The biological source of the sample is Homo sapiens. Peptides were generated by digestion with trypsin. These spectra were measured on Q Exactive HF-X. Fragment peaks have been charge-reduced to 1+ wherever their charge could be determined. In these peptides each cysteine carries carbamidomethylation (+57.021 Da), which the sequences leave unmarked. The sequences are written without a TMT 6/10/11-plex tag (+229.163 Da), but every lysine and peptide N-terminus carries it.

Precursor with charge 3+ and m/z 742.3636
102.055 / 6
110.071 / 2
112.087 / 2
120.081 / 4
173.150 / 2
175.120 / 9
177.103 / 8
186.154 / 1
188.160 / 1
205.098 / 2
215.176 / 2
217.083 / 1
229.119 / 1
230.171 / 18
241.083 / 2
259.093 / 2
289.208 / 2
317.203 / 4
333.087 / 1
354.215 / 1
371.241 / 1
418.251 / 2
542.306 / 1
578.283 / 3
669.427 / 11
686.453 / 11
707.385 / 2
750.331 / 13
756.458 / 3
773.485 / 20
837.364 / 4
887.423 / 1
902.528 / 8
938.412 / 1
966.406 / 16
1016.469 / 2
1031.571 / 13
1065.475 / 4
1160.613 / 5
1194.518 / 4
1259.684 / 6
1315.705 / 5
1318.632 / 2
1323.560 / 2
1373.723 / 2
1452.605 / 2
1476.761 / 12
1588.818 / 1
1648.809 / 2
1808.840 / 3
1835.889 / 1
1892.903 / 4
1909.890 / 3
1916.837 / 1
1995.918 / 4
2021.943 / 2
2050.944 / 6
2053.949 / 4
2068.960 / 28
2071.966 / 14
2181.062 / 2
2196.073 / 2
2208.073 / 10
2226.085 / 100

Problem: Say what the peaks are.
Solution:
175.120,y1 +R
686.453,y4 +PGK
773.485,y5 +S
902.528,y6 +E
1031.571,y7 +E
1160.613,y8 +E
1259.684,y9 +V
317.203,b1 +S
418.251,b2 +T
578.283,b3 +C
750.331,b5 +GD
837.364,b6 +S
966.406,b7 +E
1065.475,b8 +V
1194.518,b9 +E
1323.560,b10 +E
1452.605,b11 +E
669.427,y4-17
756.458,y5-17
289.208,a1
938.412,a7
333.087,internal CGD
102.055,imm(E)
112.087,imm(R-17)
230.171,intact tag

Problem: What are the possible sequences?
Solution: STCGDSEVEEESPGKR
Certainty: secure, 99%
Not ruled out: none close